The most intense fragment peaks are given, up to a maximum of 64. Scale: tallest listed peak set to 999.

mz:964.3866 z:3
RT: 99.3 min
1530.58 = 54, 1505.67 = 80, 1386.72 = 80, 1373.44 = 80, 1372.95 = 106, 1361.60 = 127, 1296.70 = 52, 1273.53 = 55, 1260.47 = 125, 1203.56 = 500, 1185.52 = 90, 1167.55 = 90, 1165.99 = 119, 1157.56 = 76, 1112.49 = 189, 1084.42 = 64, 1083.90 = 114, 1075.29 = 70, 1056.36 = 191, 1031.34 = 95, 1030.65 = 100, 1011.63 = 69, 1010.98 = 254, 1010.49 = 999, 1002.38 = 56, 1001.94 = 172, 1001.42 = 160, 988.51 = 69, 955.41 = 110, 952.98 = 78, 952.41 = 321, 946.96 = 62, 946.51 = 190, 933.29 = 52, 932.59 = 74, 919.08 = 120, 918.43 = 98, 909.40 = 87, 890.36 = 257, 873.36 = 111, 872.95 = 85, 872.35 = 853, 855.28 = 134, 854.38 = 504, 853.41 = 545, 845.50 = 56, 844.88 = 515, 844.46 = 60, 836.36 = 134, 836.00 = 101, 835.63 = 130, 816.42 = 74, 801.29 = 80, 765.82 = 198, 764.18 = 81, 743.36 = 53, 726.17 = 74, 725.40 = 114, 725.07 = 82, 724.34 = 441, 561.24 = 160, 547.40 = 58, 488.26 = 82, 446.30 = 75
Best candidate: QFSSDC[+57.0215]FPSFGTGSNC[+57.0215]C[+57.0215]VEYDEGLK (confidence 99%)
Modifications: carbamidomethylation on C6, carbamidomethylation on C16 and carbamidomethylation on C17; Chemical formula: C122H175N31O45S3; Matched intensity: 64%; Bonds covered: 13 of 24; Protein's organism: Prymnesium parvum; Measured neutral mass: 2890.138 Da; Order not shown by the fragments: Q1-C6, P8-S9, G13-S14, N15-C16, E22-K25
Assignments:
446.30 → y4
561.24 → y5
724.34 → y6
765.82 → y13++
801.29 → b15-H2O++
816.42 → y14++
836.00 → y15-H2O++
844.88 → y15++
853.41 → y7
872.35 → b7
890.36 → b16++
909.40 → y16-H2O++
918.43 → y16++
952.41 → y8
952.98 → y17-H2O++
1001.42 → y18-H2O++
1010.49 → y18++
1056.36 → b9
1083.90 → y19++
1112.49 → y9
1165.99 → b20++
1185.52 → b10-H2O
1203.56 → b10
1260.47 → b11
1361.60 → b12
1372.95 → b24++ or y24-H2O++
1505.67 → b14
1530.58 → y13

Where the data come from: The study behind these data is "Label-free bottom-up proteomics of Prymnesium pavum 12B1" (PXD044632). Taxonomy: Prymnesium parvum. Conditions of this sample: strain: 12B1; material: lyophilized cell pellet; extract: tryptic peptides (urea/SDS lysate). Cleaved with trypsin. Fragment spectra were generated by CID and measured on Orbitrap Fusion. The fragment scans are low resolution (about ±0.5 m/z).